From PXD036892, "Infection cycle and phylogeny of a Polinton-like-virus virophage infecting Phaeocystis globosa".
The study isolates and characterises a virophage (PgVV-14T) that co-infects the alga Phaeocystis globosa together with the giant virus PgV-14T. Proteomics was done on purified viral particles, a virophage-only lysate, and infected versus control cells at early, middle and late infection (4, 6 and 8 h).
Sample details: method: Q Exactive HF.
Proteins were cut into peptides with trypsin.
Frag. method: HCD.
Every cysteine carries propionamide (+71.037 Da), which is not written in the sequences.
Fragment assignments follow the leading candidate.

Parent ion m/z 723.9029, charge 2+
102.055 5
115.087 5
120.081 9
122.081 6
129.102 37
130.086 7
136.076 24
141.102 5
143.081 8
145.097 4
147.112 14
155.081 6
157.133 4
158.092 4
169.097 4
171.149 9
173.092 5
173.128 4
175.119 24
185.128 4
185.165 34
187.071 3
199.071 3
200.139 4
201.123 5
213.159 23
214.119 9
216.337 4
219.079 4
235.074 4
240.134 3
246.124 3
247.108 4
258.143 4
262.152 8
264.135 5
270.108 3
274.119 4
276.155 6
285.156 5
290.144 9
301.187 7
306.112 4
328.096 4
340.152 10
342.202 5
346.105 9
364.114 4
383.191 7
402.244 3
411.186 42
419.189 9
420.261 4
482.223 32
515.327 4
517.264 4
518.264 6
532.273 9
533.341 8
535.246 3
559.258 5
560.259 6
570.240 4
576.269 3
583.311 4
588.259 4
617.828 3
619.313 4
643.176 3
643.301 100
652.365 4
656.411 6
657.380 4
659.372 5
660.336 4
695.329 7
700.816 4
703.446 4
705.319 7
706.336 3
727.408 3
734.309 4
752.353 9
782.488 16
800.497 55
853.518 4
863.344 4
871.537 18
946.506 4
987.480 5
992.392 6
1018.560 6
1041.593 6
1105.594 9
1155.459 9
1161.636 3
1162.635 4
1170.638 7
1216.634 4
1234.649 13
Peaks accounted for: -
Proposed sequence: not identified
Neutral mass: 1445.791 Da